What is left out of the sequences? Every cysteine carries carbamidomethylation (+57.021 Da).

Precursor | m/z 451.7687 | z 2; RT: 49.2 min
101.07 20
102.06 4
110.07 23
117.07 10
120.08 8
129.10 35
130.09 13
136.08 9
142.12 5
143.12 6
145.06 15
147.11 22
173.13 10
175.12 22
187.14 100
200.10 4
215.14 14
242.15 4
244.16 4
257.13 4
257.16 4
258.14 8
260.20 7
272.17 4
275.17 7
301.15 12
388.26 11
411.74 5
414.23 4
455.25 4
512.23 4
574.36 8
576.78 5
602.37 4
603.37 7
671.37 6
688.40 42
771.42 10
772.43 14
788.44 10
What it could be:
1) TINSVLQK (confidence 99%)
Modified residues: none
Monoisotopic mass: 901.5233 Da
Mass error: -0.5 ppm
Intensity explained: 61%
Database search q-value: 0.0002
Organism: Mus musculus
Precursor neutral mass: 901.523 Da
Identified fragments: a2 (187.14), y6 (688.40), y1-H2O (129.10), y1 (147.11), Imm-Q (101.07), b2 (215.14), y1-NH3 (130.09), int(NSV) (301.15), y3 (388.26), y5 (574.36), y2-NH3 (258.14), y2 (275.17), y6-NH3 (671.37), int(INSV) (414.23), int(LQ) (242.15), y4(2+) (244.16)

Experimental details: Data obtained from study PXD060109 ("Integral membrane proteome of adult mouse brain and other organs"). Source organism: Mus musculus. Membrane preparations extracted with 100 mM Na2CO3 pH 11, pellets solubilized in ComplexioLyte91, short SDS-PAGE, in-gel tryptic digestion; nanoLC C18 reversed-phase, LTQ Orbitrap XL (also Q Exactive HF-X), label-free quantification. Protease for the digest: trypsin.